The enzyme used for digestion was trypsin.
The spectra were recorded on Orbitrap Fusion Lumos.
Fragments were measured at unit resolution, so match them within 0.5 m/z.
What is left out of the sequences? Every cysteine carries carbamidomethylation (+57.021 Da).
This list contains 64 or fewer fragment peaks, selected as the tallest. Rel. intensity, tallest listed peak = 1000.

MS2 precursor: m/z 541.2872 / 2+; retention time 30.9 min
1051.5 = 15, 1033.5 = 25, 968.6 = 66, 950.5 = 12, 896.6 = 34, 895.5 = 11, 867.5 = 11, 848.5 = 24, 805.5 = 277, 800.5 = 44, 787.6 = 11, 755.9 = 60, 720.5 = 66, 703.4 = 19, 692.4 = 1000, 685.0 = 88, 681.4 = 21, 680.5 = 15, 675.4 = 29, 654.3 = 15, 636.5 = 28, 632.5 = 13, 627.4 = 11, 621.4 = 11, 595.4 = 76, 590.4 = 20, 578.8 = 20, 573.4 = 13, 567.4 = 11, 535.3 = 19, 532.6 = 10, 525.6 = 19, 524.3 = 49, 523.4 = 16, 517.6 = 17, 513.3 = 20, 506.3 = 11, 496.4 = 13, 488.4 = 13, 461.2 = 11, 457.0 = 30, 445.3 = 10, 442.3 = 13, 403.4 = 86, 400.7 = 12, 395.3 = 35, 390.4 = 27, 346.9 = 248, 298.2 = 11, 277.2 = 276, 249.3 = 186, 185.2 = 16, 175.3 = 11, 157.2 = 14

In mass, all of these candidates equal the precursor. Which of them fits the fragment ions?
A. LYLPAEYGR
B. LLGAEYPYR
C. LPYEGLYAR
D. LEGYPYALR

Pick A, LYLPAEYGR. The b and y ions that match come to 12 for A, 2 for B, 2 for C and 2 for D.

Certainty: almost certain
Fragment assignments: y6 = 692.4, y7 = 805.5, b2 = 277.2, y6^2 = 346.9, a2 = 249.3, y7^2 = 403.4, y5 = 595.4, y8 = 968.6, y4 = 524.3, y3 = 395.3, y6-17 = 675.4, b3 = 390.4